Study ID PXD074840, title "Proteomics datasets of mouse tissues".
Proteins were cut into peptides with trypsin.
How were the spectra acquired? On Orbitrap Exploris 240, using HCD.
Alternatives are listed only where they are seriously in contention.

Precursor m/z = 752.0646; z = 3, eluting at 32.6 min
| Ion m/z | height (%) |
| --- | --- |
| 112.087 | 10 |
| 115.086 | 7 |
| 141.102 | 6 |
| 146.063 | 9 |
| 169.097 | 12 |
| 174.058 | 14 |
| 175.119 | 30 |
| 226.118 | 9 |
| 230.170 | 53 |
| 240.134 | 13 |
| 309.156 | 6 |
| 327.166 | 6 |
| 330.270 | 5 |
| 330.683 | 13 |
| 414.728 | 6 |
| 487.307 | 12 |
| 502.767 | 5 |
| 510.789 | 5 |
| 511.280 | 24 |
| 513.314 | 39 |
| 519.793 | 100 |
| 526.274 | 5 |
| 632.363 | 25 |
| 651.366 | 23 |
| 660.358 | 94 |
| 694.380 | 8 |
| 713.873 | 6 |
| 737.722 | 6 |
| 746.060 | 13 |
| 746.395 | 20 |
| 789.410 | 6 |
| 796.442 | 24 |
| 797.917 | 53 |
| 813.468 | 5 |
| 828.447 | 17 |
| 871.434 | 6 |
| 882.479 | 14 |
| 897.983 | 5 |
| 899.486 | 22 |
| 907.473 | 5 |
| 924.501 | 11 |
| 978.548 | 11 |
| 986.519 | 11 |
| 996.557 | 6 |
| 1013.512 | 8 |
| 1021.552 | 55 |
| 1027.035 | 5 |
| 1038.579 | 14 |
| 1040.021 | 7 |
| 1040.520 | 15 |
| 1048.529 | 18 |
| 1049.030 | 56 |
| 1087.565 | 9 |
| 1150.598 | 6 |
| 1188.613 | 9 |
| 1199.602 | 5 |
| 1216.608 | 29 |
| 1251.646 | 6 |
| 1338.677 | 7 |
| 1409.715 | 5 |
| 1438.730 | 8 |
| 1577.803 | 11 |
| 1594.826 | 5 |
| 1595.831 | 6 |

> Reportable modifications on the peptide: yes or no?
Yes. The peptide carries the following: acetylation on the N-terminus and a TMT 6/10/11-plex tag on K3.

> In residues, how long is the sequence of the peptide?
It has 19 residues.

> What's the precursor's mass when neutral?
First m/z − 1.00728, then × 3: 2253.172 Da.

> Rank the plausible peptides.
(ac)-MEK(tmt)PAASTEPQGSRPALGR
Probability correct: 0.99

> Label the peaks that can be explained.
112.09: imm. R-NH3 | 141.10: int PA-CO | 146.06: a(1) | 169.10: int PA | 174.06: b(1) | 175.12: y(1) | 226.12: int PQ | 230.17: intact tag | 240.13: int PAA | 327.17: int PAAS | 330.68: b(3)^2+ | 414.73: b(5)^2+ | 487.31: int EK(tmt) | 510.79: y(10)-H2O^2+ | 511.28: y(10)-NH3^2+ | 513.31: y(5) | 519.79: y(10)^2+ | 526.27: int PQGSR | 632.36: a(3) | 651.37: y(17)^3+ | 660.36: b(3) | 694.38: y(18)^3+ | 713.87: y(14)^2+ | 746.06: parent-H2O^3+ | 746.40: parent-NH3^3+ | 789.41: y(16)-NH3^2+ | 796.44: y(8)-NH3 | 797.92: y(16)^2+ | 813.47: y(8) | 828.45: b(5) | 871.43: b(14)^2+ | 899.49: b(6) | 924.50: y(9)-NH3 | 986.52: b(7) | 1021.55: y(10)-NH3 | 1038.58: y(10) | 1087.57: b(8) | 1150.60: y(11)-NH3 | 1188.61: a(9) | 1216.61: b(9) | 1251.65: y(12)-NH3 | 1338.68: y(13)-NH3 | 1409.72: y(14)-NH3 | 1577.80: y(16)-NH3 | 1594.83: y(16) | 1595.83: y(16) iso1